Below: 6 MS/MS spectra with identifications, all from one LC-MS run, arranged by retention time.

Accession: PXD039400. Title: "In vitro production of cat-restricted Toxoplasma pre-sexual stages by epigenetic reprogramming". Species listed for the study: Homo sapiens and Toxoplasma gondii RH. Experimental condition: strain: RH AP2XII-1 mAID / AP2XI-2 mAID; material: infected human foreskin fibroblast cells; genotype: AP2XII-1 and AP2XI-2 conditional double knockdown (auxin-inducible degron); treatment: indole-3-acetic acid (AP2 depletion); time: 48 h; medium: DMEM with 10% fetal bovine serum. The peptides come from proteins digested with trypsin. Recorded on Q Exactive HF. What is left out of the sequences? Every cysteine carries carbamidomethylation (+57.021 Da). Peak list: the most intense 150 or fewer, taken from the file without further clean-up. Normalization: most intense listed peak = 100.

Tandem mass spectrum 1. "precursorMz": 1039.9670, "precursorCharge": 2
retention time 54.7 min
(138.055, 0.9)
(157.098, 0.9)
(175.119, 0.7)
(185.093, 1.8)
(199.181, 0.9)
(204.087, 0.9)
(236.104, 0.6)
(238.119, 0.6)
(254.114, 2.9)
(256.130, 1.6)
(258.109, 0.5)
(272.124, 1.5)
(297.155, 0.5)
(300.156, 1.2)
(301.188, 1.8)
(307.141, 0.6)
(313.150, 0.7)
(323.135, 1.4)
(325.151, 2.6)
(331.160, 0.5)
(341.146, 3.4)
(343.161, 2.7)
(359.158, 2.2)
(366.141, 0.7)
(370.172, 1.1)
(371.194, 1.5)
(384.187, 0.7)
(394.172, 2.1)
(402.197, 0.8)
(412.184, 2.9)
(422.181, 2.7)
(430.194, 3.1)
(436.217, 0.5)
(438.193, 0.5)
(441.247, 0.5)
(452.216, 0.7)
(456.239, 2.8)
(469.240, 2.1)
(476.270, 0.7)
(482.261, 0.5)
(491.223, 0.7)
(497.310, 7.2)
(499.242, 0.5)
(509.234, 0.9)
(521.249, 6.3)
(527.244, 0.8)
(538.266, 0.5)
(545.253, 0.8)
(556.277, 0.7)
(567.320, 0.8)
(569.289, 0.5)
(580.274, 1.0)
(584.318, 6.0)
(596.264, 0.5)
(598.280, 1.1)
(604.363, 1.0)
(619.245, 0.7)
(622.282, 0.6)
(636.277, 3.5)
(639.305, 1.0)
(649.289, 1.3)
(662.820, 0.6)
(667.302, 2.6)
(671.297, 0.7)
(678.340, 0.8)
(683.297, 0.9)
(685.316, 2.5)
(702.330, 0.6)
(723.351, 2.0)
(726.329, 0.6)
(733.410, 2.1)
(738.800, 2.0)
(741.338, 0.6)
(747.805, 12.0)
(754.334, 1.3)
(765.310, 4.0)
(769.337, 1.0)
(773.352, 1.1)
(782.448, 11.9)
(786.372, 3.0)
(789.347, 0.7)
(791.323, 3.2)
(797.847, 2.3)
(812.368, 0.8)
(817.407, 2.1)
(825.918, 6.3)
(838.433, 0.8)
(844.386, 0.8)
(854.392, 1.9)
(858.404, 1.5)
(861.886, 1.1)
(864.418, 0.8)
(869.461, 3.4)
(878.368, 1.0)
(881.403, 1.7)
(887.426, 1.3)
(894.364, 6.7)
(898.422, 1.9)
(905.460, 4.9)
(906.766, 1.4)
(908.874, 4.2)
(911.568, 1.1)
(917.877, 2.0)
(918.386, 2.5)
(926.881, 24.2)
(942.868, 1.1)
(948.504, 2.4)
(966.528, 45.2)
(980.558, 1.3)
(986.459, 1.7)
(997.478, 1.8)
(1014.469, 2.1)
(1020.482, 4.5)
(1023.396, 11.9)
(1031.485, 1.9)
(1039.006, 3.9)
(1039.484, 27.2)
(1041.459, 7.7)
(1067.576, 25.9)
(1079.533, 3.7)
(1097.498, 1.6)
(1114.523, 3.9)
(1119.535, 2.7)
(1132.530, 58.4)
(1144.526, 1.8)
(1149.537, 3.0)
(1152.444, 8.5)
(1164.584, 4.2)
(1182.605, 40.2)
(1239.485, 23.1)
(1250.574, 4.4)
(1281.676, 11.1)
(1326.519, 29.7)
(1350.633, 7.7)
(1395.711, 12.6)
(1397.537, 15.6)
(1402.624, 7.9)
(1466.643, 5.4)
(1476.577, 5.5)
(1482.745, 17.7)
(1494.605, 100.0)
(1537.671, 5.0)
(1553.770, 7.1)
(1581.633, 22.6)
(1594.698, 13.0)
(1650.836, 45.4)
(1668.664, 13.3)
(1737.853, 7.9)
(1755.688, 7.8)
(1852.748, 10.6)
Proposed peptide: LLPSSSPASSEEEEDVSCR
Estimated confidence: 0.99
Not ruled out: none close
Modified residues: only the fixed ones; Theoretical neutral mass: 2077.9110 Da; Error: +4.1 ppm; Matched intensity: 39%; Organism: Toxoplasma gondii; Measured neutral mass: 2077.919 Da; Residues the ladder does not order: S17-C18
Fragment matches:
m/z 157.098: int(PS-CO)
m/z 175.119: y1
m/z 185.093: int(PS)
m/z 199.181: a2
m/z 238.119: int(SPA-H2O)
m/z 254.114: int(PSS-H2O)
m/z 256.130: int(SPA)
m/z 272.124: int(PSS)
m/z 343.161: int(SSPA)
m/z 359.158: int(PSSS)
m/z 422.181: y3
m/z 521.249: y4
m/z 527.244: int(PSSSPA)
m/z 567.320: b6-H2O
m/z 619.245: y5-NH3
m/z 636.277: y5
m/z 738.800: y13-H2O 2+
m/z 747.805: y13 2+
m/z 765.310: y6
m/z 791.323: y14 2+
m/z 878.368: y16 2+
m/z 894.364: y7
m/z 917.877: y17-H2O 2+
m/z 918.386: y17-H2O 2+ isotope
m/z 926.881: y17 2+
m/z 1023.396: y8
m/z 1152.444: y9
m/z 1239.485: y10
m/z 1326.519: y11
m/z 1397.537: y12
m/z 1476.577: y13-H2O
m/z 1494.605: y13
m/z 1581.633: y14
m/z 1668.664: y15
m/z 1755.688: y16
m/z 1852.748: y17

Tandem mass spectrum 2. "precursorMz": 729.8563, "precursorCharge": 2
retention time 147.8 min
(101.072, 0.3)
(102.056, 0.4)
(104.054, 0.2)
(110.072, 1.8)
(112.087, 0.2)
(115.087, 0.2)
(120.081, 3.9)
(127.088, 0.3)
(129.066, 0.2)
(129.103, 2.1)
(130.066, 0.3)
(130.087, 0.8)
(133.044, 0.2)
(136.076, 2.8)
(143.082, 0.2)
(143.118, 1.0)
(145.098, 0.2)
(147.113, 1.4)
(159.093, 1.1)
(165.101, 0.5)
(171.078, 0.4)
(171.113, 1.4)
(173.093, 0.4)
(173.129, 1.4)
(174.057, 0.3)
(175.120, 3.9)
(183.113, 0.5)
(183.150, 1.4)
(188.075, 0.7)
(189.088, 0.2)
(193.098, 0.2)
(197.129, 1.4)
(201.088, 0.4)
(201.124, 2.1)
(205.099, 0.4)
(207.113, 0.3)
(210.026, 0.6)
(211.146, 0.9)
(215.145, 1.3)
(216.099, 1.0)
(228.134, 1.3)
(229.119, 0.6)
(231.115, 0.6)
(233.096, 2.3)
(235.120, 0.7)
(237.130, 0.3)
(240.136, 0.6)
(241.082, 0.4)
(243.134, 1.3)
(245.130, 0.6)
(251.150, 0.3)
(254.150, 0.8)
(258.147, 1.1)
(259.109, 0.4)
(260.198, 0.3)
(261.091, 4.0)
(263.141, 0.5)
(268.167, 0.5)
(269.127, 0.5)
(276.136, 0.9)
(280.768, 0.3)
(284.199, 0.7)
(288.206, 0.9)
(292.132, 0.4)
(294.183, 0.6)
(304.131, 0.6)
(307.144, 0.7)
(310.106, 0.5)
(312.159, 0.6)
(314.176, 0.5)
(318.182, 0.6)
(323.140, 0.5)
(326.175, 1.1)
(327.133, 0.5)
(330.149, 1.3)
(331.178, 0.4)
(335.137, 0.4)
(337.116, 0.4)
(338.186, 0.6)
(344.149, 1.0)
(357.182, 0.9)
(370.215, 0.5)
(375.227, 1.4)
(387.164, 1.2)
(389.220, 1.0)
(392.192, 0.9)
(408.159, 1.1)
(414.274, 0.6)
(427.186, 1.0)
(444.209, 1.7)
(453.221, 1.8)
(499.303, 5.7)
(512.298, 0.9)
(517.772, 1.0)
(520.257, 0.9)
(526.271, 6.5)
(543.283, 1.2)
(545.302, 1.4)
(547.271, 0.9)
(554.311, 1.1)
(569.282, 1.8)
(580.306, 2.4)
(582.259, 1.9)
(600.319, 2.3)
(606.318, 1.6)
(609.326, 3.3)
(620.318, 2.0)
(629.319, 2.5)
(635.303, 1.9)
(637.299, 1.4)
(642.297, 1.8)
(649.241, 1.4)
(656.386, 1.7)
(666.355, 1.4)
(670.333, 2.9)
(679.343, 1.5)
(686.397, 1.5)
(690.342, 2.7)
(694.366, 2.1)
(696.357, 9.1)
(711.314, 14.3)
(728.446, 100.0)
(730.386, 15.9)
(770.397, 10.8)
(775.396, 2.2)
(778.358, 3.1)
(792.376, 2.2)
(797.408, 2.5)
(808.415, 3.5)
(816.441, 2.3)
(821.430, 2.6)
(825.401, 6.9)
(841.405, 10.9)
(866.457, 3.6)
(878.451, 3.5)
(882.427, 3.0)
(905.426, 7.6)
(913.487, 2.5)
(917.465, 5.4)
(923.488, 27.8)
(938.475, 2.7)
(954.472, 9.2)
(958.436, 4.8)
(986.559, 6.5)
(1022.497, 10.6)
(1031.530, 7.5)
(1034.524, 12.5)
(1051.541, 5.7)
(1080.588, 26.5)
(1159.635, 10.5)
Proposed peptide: MEFQGGLSSFVEK
Estimated confidence: 0.90
Not ruled out: none close
Modified residues: none; Theoretical neutral mass: 1457.6861 Da; Error: +8.2 ppm; Matched intensity: 19%; Organism: Toxoplasma gondii; Measured neutral mass: 1457.698 Da; Residues the ladder does not order: M1-E2, G6-L7, S9-F10, V11-E12
Fragment matches:
m/z 101.072: Q immonium
m/z 102.056: E immonium
m/z 104.054: M immonium
m/z 120.081: F immonium
m/z 129.103: y1-H2O
m/z 130.087: y1-NH3
m/z 147.113: y1
m/z 228.134: int(GGL)
m/z 233.096: a2
m/z 258.147: y2-H2O
m/z 261.091: b2
m/z 375.227: y3
m/z 408.159: b3
m/z 526.271: y10 2+
m/z 609.326: y5
m/z 696.357: y6
m/z 866.457: y8
m/z 923.488: y9
m/z 1034.524: y10-NH3
m/z 1051.541: y10

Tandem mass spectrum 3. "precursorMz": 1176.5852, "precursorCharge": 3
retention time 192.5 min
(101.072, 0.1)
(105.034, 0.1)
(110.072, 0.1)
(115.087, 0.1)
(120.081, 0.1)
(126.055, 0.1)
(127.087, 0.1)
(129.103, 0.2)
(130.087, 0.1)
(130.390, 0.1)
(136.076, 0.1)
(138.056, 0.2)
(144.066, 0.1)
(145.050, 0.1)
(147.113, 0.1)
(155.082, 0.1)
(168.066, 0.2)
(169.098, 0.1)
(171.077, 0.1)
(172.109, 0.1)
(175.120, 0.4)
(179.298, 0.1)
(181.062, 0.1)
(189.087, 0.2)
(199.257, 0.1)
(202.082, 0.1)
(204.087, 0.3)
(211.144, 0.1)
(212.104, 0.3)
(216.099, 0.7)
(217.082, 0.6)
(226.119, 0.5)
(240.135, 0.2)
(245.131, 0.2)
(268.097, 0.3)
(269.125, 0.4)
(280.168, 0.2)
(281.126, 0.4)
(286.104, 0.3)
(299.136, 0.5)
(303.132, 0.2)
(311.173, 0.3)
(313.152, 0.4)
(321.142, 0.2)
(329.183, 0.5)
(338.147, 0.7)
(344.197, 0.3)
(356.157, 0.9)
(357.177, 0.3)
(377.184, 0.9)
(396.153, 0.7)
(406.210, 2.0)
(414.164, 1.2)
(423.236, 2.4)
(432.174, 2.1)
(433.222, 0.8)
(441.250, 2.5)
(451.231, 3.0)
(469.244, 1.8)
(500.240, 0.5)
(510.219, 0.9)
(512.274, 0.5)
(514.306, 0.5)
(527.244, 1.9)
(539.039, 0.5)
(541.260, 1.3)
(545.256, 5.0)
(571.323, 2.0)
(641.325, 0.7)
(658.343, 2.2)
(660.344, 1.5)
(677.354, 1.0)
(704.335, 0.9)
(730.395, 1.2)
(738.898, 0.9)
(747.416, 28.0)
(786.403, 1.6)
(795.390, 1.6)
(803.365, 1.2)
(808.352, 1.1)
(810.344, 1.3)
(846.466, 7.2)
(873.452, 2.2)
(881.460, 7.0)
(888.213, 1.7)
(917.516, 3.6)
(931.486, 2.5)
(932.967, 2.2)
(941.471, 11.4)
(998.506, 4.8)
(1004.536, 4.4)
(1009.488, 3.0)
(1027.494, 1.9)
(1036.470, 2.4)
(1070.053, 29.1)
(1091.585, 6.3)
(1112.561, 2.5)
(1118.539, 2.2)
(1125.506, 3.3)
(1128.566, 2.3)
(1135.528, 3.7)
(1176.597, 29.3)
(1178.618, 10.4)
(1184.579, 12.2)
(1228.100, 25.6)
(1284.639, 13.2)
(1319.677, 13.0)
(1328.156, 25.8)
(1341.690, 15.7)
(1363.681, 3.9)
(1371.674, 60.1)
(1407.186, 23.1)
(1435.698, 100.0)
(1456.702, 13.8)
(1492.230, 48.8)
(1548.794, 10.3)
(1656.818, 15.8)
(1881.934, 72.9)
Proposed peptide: DTSQLLGASSLSNDMFVASQRPPQGPGAGNLGAGAR
Estimated confidence: 0.90
Not ruled out: none close
Modified residues: none; Theoretical neutral mass: 3526.7223 Da; Error: +3.3 ppm; Matched intensity: 58%; Measured neutral mass: 3526.734 Da; Residues the ladder does not order: D1-T2, S3-Q4, G7-A8, N13-D14, F16-V17, A18-R21, P22-G27, N30-A35
Fragment matches:
m/z 101.072: Q immonium
m/z 120.081: F immonium
m/z 127.087: int(GP-CO)
m/z 155.082: int(GP)
m/z 175.120: y1
m/z 189.087: a2
m/z 202.082: int(SN)
m/z 212.104: int(GPG)
m/z 216.099: int(SQ)
m/z 217.082: b2
m/z 226.119: int(PQ)
m/z 286.104: b3-H2O
m/z 303.132: int(GASS)
m/z 311.173: int(SQL-H2O)
m/z 329.183: int(SQL)
m/z 414.164: b4-H2O
m/z 432.174: b4
m/z 527.244: b5-H2O
m/z 545.256: b5
m/z 641.325: b6-NH3
m/z 658.343: b6
m/z 660.344: y15 2+
m/z 786.403: b8
m/z 881.460: y19 2+
m/z 1004.536: y21 2+
m/z 1070.053: y22 2+
m/z 1118.539: y23-H2O 2+
m/z 1184.579: y24 2+
m/z 1228.100: y25 2+
m/z 1284.639: y26 2+
m/z 1319.677: y15
m/z 1328.156: y27 2+
m/z 1371.674: b27 2+
m/z 1407.186: b28 2+
m/z 1435.698: b29 2+
m/z 1492.230: y31 2+
m/z 1548.794: y32 2+

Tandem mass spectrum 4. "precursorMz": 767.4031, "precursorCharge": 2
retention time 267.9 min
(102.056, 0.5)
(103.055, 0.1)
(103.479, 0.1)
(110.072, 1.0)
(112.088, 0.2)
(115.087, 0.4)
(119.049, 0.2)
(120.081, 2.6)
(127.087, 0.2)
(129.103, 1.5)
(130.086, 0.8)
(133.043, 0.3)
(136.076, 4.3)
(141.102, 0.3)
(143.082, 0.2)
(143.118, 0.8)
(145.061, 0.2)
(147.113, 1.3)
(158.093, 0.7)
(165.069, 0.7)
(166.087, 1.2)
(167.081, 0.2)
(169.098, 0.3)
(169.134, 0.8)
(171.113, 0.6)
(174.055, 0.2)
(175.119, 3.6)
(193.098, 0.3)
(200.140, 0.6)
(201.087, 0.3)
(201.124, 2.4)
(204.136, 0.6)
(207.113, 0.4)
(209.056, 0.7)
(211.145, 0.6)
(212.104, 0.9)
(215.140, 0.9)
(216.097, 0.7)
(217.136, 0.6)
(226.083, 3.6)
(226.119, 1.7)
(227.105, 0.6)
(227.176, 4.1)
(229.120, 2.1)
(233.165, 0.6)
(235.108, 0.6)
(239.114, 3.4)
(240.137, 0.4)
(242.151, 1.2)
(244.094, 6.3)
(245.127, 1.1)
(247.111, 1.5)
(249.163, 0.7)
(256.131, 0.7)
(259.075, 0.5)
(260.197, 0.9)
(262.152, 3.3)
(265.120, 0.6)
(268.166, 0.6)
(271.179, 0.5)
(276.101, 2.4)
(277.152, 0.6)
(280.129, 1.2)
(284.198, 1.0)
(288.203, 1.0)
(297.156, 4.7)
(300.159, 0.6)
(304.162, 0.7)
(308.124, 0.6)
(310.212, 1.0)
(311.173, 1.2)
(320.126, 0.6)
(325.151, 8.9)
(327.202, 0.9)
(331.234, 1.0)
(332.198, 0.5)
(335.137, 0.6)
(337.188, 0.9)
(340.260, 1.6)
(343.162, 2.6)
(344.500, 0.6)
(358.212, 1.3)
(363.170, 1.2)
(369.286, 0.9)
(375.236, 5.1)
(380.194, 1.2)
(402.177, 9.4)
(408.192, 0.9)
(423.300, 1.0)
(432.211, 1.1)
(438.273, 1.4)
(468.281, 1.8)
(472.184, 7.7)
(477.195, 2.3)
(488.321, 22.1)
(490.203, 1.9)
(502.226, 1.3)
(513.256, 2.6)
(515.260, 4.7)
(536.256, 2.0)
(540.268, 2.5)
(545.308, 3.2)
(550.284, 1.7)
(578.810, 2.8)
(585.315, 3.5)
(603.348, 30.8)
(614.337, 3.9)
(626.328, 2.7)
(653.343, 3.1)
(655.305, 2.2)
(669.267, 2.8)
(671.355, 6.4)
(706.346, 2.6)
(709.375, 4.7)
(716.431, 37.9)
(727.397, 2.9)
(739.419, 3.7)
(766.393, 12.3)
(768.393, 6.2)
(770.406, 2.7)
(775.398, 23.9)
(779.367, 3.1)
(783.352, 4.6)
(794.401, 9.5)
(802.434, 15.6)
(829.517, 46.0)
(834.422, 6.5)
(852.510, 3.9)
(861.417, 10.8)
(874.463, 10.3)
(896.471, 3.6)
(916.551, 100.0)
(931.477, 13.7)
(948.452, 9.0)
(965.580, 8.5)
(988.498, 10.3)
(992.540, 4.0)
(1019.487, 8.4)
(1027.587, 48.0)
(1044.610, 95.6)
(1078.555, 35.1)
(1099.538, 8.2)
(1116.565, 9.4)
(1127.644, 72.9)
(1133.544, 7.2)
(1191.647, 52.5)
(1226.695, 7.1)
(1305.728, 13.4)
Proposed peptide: ENVM[+15.9949]QSLIDLLSR
Estimated confidence: 0.99
Not ruled out: none close
Modified residues: oxidation on M4; Theoretical neutral mass: 1532.7868 Da; Error: +3.1 ppm; Matched intensity: 60%; Organism: Toxoplasma gondii; Measured neutral mass: 1532.792 Da; Residues the ladder does not order: E1-N2
Fragment matches:
m/z 102.056: a1
m/z 112.088: R-NH3 immonium
m/z 158.093: y1-NH3
m/z 175.119: y1
m/z 201.124: int(SL)
m/z 216.097: a2
m/z 226.083: b2-H2O
m/z 227.176: int(LI)
m/z 229.120: int(ID)
m/z 244.094: b2
m/z 245.127: y2-NH3
m/z 247.111: int(VM[+15.9949])
m/z 262.152: y2
m/z 276.101: int(M[+15.9949]Q)
m/z 325.151: b3-H2O
m/z 343.162: b3
m/z 358.212: y3-NH3
m/z 375.236: y3
m/z 472.184: b4-H2O
m/z 488.321: y4
m/z 490.203: b4
m/z 603.348: y5
m/z 716.431: y6
m/z 829.517: y7
m/z 916.551: y8
m/z 1027.587: y9-NH3
m/z 1044.610: y9
m/z 1127.644: y10-CH4SO
m/z 1191.647: y10

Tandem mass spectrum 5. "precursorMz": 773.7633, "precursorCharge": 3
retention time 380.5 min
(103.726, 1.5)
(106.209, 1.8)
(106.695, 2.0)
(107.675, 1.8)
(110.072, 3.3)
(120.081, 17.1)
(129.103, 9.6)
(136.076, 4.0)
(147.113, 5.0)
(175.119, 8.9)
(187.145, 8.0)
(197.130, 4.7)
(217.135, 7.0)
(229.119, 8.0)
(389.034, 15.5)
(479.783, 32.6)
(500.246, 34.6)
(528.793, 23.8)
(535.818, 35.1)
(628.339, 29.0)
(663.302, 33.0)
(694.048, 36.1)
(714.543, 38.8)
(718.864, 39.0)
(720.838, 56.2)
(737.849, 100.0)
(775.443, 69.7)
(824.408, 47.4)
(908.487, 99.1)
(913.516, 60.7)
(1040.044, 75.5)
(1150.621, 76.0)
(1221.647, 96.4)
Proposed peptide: RDLDKPFLLAIEDIFSITGR
Estimated confidence: 0.90
Not ruled out: none close
Modified residues: none; Theoretical neutral mass: 2318.2634 Da; Error: +2.0 ppm; Matched intensity: 40%; Measured neutral mass: 2318.268 Da; Residues the ladder does not order: R1-D4, P6-L9, I11-E12, D13-G19
Fragment matches:
m/z 120.081: F immonium
m/z 175.119: y1
m/z 500.246: b4
m/z 628.339: b5
m/z 775.443: y7-H2O
m/z 908.487: y8
m/z 1150.621: y10
m/z 1221.647: y11

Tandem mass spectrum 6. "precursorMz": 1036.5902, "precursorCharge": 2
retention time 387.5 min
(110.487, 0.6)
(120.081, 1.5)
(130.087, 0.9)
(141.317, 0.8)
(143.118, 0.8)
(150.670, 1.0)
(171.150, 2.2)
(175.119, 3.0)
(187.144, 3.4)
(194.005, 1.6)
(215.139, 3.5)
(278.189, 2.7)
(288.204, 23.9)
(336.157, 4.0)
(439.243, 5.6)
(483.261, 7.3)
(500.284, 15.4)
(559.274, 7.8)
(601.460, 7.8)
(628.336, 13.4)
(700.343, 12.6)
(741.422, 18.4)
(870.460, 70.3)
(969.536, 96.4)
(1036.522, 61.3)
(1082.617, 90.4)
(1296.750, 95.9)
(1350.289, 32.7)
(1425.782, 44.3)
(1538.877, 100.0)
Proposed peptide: VVTSFLETLLVELQPDLR
Estimated confidence: 0.99
Not ruled out: none close
Modified residues: none; Theoretical neutral mass: 2071.1565 Da; Error: +4.5 ppm; Matched intensity: 81%; Measured neutral mass: 2071.166 Da; Residues the ladder does not order: V1-F5, T8-L9, P15-D16
Fragment matches:
m/z 120.081: F immonium
m/z 171.150: a2
m/z 175.119: y1
m/z 187.144: int(TL-CO)
m/z 215.139: int(TL)
m/z 288.204: y2
m/z 336.157: int(TSF)
m/z 483.261: y4-NH3
m/z 500.284: y4
m/z 628.336: y5
m/z 741.422: y6
m/z 870.460: y7
m/z 969.536: y8
m/z 1082.617: y9
m/z 1296.750: y11
m/z 1425.782: y12
m/z 1538.877: y13